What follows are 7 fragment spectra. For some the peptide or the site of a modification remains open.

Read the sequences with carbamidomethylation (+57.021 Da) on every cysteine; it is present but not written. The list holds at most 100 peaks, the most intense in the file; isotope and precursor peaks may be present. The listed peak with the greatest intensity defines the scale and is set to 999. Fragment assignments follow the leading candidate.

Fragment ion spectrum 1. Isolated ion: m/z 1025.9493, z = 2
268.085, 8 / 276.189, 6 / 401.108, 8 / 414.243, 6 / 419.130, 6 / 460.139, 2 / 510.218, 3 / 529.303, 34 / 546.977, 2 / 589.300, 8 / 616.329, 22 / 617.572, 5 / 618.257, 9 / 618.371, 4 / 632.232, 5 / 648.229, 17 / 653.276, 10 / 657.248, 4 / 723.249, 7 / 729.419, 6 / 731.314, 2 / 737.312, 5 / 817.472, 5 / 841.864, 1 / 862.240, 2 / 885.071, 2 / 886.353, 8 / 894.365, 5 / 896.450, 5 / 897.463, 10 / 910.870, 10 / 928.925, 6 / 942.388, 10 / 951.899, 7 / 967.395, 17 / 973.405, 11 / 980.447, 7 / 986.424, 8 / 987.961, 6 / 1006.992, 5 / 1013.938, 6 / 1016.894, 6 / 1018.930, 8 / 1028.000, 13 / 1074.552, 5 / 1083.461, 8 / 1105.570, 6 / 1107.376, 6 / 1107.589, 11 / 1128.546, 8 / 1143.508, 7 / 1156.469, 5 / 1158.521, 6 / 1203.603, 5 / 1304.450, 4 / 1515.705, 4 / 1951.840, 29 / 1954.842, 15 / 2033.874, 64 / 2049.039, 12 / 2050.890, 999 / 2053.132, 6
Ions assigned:
401.108 b3-NH3
414.243 y3-H2O
529.303 y4
616.329 y5
648.229 b5
729.419 y6
1107.376 b9
1304.450 b11-H2O
1515.705 y13-NH3
2050.890 prec
Likeliest peptide: CQETESNEEQSISPEKR
Probability: 60%
Measured neutral mass: 2049.884 Da

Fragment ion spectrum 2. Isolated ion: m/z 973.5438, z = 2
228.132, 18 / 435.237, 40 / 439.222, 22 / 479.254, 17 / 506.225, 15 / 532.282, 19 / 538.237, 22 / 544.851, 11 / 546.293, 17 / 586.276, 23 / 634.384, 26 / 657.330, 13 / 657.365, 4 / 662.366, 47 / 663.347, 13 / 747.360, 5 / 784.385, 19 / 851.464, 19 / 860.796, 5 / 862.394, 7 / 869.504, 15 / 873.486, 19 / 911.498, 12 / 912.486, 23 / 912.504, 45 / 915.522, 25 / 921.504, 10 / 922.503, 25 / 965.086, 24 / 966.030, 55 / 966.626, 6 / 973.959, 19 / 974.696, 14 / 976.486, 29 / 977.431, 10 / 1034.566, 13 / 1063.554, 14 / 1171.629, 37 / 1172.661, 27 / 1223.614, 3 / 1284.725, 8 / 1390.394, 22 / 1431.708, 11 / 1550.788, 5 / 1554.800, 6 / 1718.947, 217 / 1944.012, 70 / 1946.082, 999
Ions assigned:
228.132 b2
435.237 internal-PTHV
532.282 y5-NH3
662.366 b6
851.464 y16-NH3^2
912.504 b8
921.504 y9
1034.566 y10
1171.629 y11
1284.725 y12
1718.947 y16
1946.082 prec
Likeliest peptide: VQPTHVIHLAAMVGGLFR
Probability: 90%
Mods: none
Molecular formula: C89H144N26O21S
Measured neutral mass: 1945.073 Da

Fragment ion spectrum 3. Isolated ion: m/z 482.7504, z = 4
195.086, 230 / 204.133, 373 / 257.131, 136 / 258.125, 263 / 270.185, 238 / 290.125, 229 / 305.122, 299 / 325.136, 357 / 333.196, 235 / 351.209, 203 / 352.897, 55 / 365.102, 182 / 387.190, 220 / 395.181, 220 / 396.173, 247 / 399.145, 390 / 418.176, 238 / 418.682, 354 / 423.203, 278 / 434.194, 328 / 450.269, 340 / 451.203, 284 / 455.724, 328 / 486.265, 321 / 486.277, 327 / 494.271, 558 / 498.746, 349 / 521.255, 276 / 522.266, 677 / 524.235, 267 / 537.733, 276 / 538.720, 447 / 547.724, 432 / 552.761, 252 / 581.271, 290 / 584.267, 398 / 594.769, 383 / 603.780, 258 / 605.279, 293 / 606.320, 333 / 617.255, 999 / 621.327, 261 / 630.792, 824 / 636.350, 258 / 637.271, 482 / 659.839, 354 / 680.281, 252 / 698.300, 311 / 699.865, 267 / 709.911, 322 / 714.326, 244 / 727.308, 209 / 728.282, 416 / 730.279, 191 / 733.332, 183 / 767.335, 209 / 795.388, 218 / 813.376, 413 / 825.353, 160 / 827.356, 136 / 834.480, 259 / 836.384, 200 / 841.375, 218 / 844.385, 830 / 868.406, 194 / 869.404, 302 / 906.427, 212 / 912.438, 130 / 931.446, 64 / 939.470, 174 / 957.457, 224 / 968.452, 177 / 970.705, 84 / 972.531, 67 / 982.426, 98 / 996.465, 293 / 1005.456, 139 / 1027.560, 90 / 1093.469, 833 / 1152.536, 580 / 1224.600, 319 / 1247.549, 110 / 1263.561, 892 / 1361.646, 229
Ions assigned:
204.133 y2
351.209 y3
450.269 y4
486.265 y9^2
605.279 b10^2
699.865 y13-H2O^2
827.356 b7-NH3
834.480 y8
844.385 b7
957.457 b8
1361.646 b12-H2O
Likeliest peptide: VQFHTCAIHDLGVVFGK
Probability: 90%
Mods: only the fixed ones
Molecular formula: C88H134N24O23S
Measured neutral mass: 1926.972 Da

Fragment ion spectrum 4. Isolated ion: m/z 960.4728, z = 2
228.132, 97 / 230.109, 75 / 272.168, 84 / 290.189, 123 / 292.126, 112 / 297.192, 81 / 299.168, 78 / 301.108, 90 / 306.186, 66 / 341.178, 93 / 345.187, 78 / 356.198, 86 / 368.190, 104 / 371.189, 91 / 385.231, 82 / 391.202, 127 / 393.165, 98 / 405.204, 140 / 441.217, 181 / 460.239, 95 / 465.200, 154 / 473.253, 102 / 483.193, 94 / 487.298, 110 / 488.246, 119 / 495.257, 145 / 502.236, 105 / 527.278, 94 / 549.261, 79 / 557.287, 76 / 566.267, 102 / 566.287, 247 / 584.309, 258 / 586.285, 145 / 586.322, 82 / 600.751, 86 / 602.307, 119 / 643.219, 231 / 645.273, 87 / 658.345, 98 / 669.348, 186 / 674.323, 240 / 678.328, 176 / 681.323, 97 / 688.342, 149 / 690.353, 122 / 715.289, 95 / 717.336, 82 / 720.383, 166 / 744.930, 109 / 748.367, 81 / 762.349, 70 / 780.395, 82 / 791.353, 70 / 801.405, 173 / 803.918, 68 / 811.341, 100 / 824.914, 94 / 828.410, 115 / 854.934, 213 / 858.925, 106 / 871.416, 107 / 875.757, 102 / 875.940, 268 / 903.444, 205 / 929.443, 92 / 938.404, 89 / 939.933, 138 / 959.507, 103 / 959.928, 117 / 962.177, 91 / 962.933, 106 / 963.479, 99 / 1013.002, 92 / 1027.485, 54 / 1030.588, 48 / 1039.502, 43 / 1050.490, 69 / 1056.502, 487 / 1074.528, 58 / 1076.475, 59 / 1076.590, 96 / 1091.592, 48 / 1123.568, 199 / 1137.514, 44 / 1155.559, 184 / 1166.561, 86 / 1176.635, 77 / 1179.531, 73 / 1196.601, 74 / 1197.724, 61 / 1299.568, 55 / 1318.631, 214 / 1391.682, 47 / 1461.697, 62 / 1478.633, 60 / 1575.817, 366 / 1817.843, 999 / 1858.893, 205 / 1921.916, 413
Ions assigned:
460.239 b5
584.309 b7-H2O
586.285 y4
602.307 b7
871.416 y7
1056.502 y9
1155.559 y10
1318.631 y11
Likeliest peptide: TASLSAAYVQGGVEFYEK
Probability: 90%
Mods: none
Molecular formula: C87H130N20O29
Measured neutral mass: 1918.931 Da

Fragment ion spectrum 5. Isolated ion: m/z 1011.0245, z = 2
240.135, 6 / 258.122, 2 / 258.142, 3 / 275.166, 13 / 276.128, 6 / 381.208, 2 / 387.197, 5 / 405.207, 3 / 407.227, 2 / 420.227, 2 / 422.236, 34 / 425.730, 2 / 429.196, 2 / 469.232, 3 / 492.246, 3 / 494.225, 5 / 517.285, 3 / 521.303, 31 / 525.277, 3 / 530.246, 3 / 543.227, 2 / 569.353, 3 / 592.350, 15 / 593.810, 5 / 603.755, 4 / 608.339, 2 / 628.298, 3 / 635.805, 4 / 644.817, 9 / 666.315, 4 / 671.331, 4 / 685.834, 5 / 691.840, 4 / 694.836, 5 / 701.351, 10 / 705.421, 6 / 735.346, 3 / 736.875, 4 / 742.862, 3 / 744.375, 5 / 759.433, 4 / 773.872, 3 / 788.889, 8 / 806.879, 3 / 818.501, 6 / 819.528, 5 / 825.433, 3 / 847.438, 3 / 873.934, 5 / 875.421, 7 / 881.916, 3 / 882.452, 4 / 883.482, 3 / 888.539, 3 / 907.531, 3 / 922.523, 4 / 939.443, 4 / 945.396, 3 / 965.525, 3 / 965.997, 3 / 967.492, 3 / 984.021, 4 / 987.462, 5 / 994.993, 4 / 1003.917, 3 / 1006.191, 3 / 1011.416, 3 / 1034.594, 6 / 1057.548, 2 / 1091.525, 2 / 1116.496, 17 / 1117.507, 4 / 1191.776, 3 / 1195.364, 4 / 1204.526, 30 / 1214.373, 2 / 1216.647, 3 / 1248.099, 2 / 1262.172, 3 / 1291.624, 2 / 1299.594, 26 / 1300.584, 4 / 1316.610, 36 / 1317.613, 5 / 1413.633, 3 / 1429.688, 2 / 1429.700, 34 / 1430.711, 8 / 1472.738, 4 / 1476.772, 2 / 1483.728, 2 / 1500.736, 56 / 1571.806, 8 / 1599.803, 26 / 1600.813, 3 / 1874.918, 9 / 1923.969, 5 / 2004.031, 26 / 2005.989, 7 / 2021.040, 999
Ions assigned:
258.142 y2-NH3
275.166 y2
387.197 internal-TER
405.207 y3-NH3
422.236 y3
429.196 b4
494.225 b8^2
521.303 y4
592.350 y5
705.421 y6
818.501 y7
847.438 y14^2
873.934 b15^2
987.462 b8
1034.594 y9
1116.496 b9
1117.507 b9 iso1
1299.594 b11-NH3
1316.610 b11
1317.613 b11 iso1
1429.700 b12
1430.711 b12 iso1
1472.738 a13
1483.728 b13-NH3
1500.736 b13
1571.806 a14
1599.803 b14
1600.813 b14 iso1
1874.918 b16
1923.969 y16
2021.040 prec
Likeliest peptide: PTETERCIESLIAVFQK
Probability: 90%
Mods: only the fixed ones
Molecular formula: C88H145N23O29S
Measured neutral mass: 2020.034 Da

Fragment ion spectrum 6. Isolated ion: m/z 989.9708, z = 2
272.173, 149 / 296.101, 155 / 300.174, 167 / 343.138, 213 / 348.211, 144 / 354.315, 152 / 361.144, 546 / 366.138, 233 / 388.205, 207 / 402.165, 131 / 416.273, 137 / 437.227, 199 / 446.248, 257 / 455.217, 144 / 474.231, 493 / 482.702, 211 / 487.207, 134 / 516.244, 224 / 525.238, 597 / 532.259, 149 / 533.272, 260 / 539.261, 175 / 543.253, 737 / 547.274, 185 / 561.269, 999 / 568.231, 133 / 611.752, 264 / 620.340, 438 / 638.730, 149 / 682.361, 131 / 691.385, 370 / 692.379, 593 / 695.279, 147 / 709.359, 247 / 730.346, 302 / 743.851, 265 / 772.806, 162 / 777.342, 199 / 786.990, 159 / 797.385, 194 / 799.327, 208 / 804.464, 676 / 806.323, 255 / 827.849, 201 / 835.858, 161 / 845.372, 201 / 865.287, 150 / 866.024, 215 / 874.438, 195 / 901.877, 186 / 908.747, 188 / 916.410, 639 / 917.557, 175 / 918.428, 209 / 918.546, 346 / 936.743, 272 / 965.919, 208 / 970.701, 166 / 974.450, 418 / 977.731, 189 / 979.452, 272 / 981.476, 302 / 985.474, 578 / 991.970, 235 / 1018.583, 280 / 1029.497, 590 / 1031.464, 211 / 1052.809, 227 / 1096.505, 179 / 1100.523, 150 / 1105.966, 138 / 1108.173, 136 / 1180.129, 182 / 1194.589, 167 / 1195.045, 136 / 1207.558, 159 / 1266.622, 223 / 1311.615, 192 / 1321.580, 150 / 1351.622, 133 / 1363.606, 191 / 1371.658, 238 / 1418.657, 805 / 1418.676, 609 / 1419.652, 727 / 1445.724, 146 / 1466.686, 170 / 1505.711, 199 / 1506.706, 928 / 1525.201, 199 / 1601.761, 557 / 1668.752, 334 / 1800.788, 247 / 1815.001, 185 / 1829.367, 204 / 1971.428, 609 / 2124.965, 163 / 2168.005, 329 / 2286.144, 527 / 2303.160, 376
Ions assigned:
343.138 b3-H2O
361.144 b3
474.231 b4
533.272 a5
543.253 b5-H2O
561.269 b5
730.346 y6
916.410 y8
1029.497 y9
1321.580 y11
1418.657 y12
1419.652 y12 iso1
1505.711 y13
1601.761 y14-NH3
Likeliest peptide: SSWLSPEYLDAYFSASR
Probability: 90%
Mods: none
Molecular formula: C91H127N21O29
Measured neutral mass: 1977.927 Da

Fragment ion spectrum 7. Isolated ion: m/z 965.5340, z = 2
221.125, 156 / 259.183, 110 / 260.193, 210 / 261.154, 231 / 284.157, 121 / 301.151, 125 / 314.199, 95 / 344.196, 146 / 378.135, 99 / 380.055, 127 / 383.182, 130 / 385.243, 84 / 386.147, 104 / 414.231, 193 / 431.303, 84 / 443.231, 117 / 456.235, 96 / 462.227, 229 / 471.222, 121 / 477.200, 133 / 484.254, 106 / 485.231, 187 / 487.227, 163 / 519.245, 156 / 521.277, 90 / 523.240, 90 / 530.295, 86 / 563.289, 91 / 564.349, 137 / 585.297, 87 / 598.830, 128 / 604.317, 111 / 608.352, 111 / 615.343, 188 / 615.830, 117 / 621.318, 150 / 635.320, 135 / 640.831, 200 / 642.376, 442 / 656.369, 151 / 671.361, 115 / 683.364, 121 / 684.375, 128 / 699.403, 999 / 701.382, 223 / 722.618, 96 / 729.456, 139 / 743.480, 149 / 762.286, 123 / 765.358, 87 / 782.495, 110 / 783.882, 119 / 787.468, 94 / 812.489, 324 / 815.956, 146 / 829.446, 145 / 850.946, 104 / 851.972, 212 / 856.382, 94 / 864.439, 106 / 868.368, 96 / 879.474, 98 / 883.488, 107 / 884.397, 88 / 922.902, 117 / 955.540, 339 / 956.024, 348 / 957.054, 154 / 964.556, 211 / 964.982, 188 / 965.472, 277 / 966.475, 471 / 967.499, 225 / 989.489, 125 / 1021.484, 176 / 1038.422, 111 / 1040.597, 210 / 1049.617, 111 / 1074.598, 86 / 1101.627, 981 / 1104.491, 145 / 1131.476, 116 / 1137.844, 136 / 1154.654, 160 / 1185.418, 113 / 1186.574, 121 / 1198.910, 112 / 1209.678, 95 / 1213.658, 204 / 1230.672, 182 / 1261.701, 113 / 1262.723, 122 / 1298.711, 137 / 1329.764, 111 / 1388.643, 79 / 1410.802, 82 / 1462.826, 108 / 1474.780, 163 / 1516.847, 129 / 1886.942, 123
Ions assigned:
260.193 y2
301.151 b3
414.231 b4
585.297 b6-NH3
615.343 y12^2
656.369 y13-NH3^2
683.364 b7-H2O
701.382 b7
729.456 y7
829.446 b8
1101.627 y11
1516.847 y15
Likeliest peptide: SNVISTVQPGAFLGLGELK
Probability: 90%
Mods: none
Molecular formula: C87H144N22O27
Measured neutral mass: 1929.053 Da

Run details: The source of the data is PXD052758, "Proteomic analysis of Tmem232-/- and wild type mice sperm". The sample under study is from Mus musculus. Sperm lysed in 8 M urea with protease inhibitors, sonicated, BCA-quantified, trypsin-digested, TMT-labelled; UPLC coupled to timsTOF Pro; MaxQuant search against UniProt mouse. Digestion enzyme: trypsin. Acquisition was done on timsTOF Pro. These are deconvoluted peaks, so an ion of higher charge, the precursor included, can appear at its 1+ m/z.